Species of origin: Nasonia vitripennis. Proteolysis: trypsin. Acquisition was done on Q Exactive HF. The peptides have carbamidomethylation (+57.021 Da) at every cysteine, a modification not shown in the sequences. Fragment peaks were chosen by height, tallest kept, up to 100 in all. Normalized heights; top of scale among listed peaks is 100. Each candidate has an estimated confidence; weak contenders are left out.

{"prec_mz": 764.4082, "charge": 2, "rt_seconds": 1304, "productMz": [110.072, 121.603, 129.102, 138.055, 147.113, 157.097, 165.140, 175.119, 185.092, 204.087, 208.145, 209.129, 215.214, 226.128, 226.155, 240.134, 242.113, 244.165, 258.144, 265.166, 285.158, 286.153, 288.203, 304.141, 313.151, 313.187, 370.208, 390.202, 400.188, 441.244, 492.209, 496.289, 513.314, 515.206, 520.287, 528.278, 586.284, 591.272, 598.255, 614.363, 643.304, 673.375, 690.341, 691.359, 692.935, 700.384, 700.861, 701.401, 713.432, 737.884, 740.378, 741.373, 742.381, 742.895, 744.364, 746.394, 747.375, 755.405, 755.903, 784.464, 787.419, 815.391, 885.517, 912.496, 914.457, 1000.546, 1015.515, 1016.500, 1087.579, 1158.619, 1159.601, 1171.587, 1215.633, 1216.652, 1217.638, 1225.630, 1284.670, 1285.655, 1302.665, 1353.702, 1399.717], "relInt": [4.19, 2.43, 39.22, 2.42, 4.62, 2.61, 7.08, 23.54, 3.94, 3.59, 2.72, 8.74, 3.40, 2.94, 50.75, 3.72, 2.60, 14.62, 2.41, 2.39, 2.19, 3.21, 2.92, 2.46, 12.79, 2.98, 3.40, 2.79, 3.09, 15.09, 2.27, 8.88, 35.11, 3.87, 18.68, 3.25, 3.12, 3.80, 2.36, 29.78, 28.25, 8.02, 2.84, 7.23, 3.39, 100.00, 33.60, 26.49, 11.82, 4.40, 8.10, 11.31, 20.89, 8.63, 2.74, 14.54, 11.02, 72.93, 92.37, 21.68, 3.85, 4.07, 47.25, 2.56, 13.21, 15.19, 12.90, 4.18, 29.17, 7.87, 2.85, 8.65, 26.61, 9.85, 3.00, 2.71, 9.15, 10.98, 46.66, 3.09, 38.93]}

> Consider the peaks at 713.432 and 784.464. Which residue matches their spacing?
The match is alanine (A): gap 71.032, residue mass 71.037.

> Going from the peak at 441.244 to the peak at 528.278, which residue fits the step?
Taking the difference yields 87.034, in agreement with serine (S), residue mass 87.032.

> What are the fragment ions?
175.119: y1, 513.314: y4, 614.363: y5, 713.432: y6, 784.464: y7, 885.517: y8, 1000.546: y9, 1087.579: y10, 1158.619: y11, 1215.633: y12, 1302.665: y13, 1399.717: y14, 226.155: b2, 313.187: b3, 370.208: b4, 441.244: b5, 528.278: b6, 643.304: b7, 815.391: b9, 914.457: b10, 1015.515: b11, 1225.630: b13, 1353.702: b14, 286.153: y2-NH3, 496.289: y4-NH3, 691.359: y14-H2O++, 208.145: b2-H2O, 209.129: b2-NH3, 313.151: b7-H2O++, 755.405: precursor-H2O++, 755.903: precursor-NH3++, 157.097: internal PS-CO, 185.092: internal PS, 242.113: internal PSG, 515.206: internal PSGASD

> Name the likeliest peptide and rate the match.
KPSGASDTAVTPIQR 99%

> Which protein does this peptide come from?
Microtubule-actin cross-linking factor 1 (A0A7M7Q4I4), residues 8210 to 8224.

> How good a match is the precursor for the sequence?
Expected m/z 764.4099; deviation -2.2 ppm.

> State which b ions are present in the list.
b2, b3, b4, b5, b6, b7, b9, b10, b11, b13 and b14.